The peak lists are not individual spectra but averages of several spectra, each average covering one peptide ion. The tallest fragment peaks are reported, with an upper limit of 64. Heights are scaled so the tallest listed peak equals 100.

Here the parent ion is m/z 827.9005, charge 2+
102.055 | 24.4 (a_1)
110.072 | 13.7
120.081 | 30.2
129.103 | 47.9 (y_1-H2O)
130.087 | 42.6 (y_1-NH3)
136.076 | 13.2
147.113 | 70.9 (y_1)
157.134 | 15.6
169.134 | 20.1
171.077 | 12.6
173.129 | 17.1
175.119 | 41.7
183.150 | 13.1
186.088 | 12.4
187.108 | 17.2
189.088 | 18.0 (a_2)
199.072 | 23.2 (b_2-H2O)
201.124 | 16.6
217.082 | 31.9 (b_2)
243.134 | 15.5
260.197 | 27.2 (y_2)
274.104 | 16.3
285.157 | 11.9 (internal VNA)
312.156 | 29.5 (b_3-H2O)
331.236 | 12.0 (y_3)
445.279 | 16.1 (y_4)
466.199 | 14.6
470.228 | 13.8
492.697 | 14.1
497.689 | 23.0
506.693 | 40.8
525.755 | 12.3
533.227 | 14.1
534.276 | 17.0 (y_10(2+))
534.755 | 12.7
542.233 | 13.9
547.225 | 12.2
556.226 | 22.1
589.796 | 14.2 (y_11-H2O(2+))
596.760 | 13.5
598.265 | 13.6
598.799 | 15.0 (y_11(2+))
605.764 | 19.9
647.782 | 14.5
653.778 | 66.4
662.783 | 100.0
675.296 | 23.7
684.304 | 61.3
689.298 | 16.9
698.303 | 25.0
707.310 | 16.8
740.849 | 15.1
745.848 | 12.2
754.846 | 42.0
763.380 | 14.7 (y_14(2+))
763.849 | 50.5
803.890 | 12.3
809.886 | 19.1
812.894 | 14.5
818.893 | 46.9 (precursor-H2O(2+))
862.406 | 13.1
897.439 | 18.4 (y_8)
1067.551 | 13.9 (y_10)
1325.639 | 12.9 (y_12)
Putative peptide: ESIEEAVSEVVNALK + a potassium ion in place of a proton (+37.956 Da) (site open), probability 99%
From protein: Energy-dependent translational throttle protein EttA (ettA, P0A9W3)
Protein's organism: Escherichia coli

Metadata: Organism: Escherichia coli. For these spectra the fragmentation method was HCD.